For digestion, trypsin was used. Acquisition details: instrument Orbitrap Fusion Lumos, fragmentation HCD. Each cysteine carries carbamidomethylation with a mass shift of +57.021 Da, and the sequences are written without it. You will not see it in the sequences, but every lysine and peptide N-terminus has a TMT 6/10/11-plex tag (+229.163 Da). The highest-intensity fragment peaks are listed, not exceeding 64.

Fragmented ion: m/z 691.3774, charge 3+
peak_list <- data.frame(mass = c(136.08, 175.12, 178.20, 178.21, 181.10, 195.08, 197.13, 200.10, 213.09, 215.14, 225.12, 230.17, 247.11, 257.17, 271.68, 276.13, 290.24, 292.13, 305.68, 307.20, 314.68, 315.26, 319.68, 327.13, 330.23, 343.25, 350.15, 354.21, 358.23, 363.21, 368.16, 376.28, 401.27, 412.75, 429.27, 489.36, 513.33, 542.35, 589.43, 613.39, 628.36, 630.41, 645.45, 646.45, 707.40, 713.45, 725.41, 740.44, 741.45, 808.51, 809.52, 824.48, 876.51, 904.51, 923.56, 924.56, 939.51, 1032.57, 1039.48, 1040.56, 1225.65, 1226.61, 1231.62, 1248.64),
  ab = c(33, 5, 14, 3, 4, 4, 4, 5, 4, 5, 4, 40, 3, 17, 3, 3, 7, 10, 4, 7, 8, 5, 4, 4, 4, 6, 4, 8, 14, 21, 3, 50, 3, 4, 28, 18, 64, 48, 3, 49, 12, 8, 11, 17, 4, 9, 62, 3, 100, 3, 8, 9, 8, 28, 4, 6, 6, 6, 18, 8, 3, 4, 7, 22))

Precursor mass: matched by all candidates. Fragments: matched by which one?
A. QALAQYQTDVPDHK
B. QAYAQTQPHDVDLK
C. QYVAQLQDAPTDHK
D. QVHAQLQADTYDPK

A fits best. Number of matched b and y ions: 19 for A, 4 for B, 6 for C and 2 for D.

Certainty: 0.99
Ion assignments: y1 (376.28); y2 (513.33); y2++ (257.17); y3 (628.36); y3++ (314.68); y4 (725.41); y4++ (363.21); y5 (824.48); y5++ (412.75); y6 (939.51); y7 (1040.56); b1 (358.23); b2 (429.27); b3 (542.35); b4 (613.39); b5 (741.45); b6 (904.51); b7 (1032.57); b9 (1248.64); y3-H2O++ (305.68); y4-H2O (707.40); y4-H2O++ (354.21); b9-NH3 (1231.62); a1 (330.23); a2 (401.27); a5 (713.45); a6 (876.51); internal VP (197.13); internal AQ (200.10); internal PD (213.09); internal QY (292.13); internal PDH (350.15); Y immonium (136.08); tag ion (230.17)